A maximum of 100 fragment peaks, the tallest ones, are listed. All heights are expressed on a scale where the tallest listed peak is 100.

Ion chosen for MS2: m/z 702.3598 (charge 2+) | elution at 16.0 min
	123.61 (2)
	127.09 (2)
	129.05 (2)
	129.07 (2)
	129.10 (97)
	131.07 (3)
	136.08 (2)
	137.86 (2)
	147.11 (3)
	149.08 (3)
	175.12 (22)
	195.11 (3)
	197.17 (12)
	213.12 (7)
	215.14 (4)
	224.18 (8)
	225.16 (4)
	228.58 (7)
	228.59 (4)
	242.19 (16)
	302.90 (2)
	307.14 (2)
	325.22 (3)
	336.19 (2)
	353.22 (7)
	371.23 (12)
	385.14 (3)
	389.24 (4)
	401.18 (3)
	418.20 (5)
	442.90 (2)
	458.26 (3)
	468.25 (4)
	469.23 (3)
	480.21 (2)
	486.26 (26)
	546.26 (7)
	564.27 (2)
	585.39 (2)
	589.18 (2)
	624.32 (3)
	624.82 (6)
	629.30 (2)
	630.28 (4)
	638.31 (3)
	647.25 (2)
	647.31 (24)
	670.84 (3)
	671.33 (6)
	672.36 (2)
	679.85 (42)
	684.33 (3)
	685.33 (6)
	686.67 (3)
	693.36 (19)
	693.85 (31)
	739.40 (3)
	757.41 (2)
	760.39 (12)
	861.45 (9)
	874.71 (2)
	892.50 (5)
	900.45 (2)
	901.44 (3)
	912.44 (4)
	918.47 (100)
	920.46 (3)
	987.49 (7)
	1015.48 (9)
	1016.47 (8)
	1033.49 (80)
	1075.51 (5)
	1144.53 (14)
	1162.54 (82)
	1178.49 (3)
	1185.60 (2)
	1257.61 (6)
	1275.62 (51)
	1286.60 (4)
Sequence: KLEN(+0.98)GTITQNER, 99%
Modified residues: deamidation on N4 | Calculated mass: 1402.7052 Da | Error: -0.1 ppm | Bond coverage: 10 of 11 | Protein match: Inositol 1,4,5-trisphosphate-gated calcium channel ITPR2 (ITPR2, Q14571) | Residues: 458-469 | Precursor neutral mass: 1402.705 Da
Fragment ions: 175.12 y1 | 215.14 internal-TI | 224.18 b2-H2O | 225.16 b2-NH3 | 242.19 b2 | 353.22 b3-H2O | 371.23 b3 | 401.18 y3-NH3 | 418.20 y3 | 468.25 b4-H2O | 469.23 b4-NH3 | 486.26 b4 | 546.26 y4 | 629.30 y5-H2O | 630.28 y5-NH3 | 638.31 y11++ | 647.31 y5 | 693.36 precursor-H2O++ | 693.85 precursor-H2O++ isotope | 739.40 b7-H2O | 757.41 b7 | 760.39 y6 | 861.45 y7 | 900.45 y8-H2O | 901.44 y8-NH3 | 918.47 y8 | 1015.48 y9-H2O | 1016.47 y9-NH3 | 1033.49 y9 | 1144.53 y10-H2O | 1162.54 y10 | 1257.61 y11-H2O | 1275.62 y11

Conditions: The origin of the sample is Homo sapiens. Experimental condition: material: stress granule immunoprecipitate; genotype: FUS P525L; treatment: anti-GFP pull-down (GFP-G3BP1); stress: sodium arsenite 0.5 mM. Proteins were subjected to digestion with trypsin. Note that the data were acquired on Orbitrap Exploris 480 with HCD fragmentation.